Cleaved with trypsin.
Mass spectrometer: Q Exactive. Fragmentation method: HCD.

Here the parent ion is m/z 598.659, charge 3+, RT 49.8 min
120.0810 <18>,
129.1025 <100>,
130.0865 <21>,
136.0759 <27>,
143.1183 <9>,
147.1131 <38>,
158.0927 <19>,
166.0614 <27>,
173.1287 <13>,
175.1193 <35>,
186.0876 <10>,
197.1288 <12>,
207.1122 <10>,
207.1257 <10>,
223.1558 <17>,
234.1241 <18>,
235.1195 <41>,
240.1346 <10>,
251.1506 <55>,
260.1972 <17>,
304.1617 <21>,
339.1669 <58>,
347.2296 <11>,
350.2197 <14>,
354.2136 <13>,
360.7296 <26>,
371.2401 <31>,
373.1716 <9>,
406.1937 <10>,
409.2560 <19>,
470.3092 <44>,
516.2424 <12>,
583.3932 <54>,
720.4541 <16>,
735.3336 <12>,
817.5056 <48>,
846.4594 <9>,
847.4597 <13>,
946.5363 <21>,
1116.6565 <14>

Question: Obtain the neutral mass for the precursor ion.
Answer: The m/z less the proton mass (1.00728), all multiplied by 3, is 1792.955 Da.

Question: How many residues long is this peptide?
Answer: The peptide has 16 residues.

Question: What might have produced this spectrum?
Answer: KSM[Oxidation]TDVGIEPHIVPVR, 99%

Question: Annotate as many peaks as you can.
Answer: y_5 = 583.3932; y_7 = 817.5056; y_4 = 470.3092; y_1 = 175.1193; y_3 = 371.2401; y_6²⁺ = 360.7296; y_7²⁺ = 409.2560; y_1-NH3 = 158.0927; y_6 = 720.4541; y_10 = 1116.6565; internal-HIV = 350.2197; y_3-NH3 = 354.2136; b_7 = 735.3336; internal-TDVG = 373.1716

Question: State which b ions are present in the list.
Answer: b7.

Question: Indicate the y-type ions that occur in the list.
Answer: y1, y3, y4, y5, y6, y7 and y10.